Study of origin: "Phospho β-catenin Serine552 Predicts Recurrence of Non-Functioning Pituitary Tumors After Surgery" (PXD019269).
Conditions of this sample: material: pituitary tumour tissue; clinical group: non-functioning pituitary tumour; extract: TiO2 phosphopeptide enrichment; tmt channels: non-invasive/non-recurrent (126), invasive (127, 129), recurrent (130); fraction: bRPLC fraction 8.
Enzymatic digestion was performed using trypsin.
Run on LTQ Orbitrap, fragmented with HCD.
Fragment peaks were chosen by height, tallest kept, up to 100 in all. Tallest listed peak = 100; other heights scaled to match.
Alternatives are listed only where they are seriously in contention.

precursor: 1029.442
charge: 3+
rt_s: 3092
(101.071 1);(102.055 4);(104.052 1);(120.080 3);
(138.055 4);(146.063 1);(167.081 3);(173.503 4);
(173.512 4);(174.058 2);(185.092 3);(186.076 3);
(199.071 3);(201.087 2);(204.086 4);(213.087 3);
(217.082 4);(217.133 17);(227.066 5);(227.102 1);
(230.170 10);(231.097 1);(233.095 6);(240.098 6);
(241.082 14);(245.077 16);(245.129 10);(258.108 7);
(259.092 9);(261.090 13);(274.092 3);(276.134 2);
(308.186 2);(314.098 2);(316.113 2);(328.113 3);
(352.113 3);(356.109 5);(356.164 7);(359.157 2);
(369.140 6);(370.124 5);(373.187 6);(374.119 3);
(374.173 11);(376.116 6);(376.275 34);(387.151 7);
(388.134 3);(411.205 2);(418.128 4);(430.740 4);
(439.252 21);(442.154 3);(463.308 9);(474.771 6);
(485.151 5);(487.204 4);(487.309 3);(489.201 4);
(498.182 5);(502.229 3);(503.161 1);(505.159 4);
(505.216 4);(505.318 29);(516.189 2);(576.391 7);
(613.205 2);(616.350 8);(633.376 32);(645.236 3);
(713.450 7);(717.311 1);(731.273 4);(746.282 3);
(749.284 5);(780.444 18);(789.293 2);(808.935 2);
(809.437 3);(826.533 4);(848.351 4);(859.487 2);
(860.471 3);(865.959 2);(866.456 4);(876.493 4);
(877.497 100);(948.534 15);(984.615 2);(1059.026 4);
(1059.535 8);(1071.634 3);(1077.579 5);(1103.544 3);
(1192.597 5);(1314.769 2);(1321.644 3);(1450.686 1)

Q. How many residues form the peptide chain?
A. Peptide length = 24 residues.

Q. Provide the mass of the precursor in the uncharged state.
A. Neutral mass: 3085.304 Da; formula: (m/z − 1.00728) × 3.

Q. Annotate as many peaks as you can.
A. 376.275 -> y1 +K(+229.16); 505.318 -> y2 +E; 633.376 -> y3 +Q; 780.444 -> y4 +F; 877.497 -> y5 +P; 439.252 -> y5^2; 948.534 -> y6 +A; 474.771 -> y6^2; 1077.579 -> y7 +E; 1192.597 -> y8 +D; 1321.644 -> y9 +E; 1450.686 -> y10 +E; 261.090 -> b2 +EM; 374.173 -> b3 +L; 505.216 -> b4 +M; 749.284 -> b6 +ED; 848.351 -> b7 +V; 487.309 -> y2-18; 616.350 -> y3-17; 308.186 -> y3-18^2; 859.487 -> y5-18; 860.471 -> y5-17; 430.740 -> y5-17^2; 356.164 -> b3-18; 487.204 -> b4-18; 731.273 -> b6-18; 102.055 -> a1; 233.095 -> a2; 199.071 -> int SE-18; 201.087 -> int EA; 217.082 -> int SE; 217.133 -> int PF-28; 227.066 -> int ED-18; 231.097 -> int EE-28; 240.098 -> int EQ-18; 241.082 -> int EE-18; 245.077 -> int ED; 245.129 -> int PF; 258.108 -> int EQ; 259.092 -> int EE; 276.134 -> int FQ; 316.113 -> int DEA; 356.109 -> int EED-18; 359.157 -> int DVGS; 369.140 -> int EEQ-18; 370.124 -> int EEE-18; 373.187 -> int PFQ; 374.119 -> int EED; 376.116 -> int MED; 387.151 -> int EEQ; 388.134 -> int EEE; 489.201 -> int LMED; 502.229 -> int PFQE; 503.161 -> int EEED; 516.189 -> int EEEQ; 101.071 -> immonium Q; 104.052 -> immonium M; 120.080 -> immonium F; 230.170 -> whole tag

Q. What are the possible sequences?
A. EMLMEDVGSEEEQEEEDEAPFQEK(+229.16)
How sure: 99%

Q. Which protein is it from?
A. Nuclear ubiquitous casein and cyclin-dependent kinase substrate 1 (NUCKS1, Q9H1E3), residues 105 to 128.